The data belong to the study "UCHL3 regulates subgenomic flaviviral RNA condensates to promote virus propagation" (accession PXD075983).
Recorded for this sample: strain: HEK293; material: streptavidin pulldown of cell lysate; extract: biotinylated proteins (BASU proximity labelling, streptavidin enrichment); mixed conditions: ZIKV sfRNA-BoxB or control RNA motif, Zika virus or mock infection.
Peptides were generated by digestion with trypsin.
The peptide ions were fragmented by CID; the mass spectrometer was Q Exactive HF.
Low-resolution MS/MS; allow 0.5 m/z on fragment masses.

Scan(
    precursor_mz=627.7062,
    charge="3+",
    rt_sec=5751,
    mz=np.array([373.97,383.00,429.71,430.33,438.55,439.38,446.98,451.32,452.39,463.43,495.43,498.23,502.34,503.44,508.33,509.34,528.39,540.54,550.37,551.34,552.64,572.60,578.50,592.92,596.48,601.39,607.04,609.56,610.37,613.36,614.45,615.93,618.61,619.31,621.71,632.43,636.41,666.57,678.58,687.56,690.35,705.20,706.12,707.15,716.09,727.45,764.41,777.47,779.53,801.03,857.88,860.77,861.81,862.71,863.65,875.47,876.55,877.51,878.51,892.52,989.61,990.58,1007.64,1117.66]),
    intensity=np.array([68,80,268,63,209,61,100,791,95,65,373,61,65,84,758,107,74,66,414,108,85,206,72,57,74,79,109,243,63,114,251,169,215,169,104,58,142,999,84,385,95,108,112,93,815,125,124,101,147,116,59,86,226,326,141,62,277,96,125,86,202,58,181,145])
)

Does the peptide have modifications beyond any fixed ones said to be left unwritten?
Yes. To report: a TMTpro tag on the N-terminus and a TMTpro tag on K12.

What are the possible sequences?
(tmtpro)-SNLASVLQQQGK(tmtpro) (confidence 99%)

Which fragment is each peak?
b6-H2O 2+	429.71
y5 2+	446.98
y1	451.32
y1 isotope	452.39
b7 2+	495.43
y6 2+	503.44
y2	508.33
y2 isotope	509.34
b8-H2O 2+	550.37
y8 2+	596.48
b3-H2O	601.39
b9-H2O 2+	614.45
b3	619.31
prec-H2O 3+	621.71
y3	636.41
b10-H2O 2+	678.58
b10 2+	687.56
b4	690.35
b11 2+	716.09
y4	764.41
b5	777.47
y5-NH3	875.47
b6	876.55
b6 isotope	877.51
y5	892.52
b7	989.61
b7 isotope	990.58
b8	1117.66

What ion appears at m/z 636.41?
The peak at m/z 636.41 is y3: the last 3 residues (QGK), charge 1+.

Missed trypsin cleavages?
There are none.

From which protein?
UDP-N-acetylglucosamine--peptide N-acetylglucosaminyltransferase 110 kDa subunit (OGT, O15294), residues 365 to 376.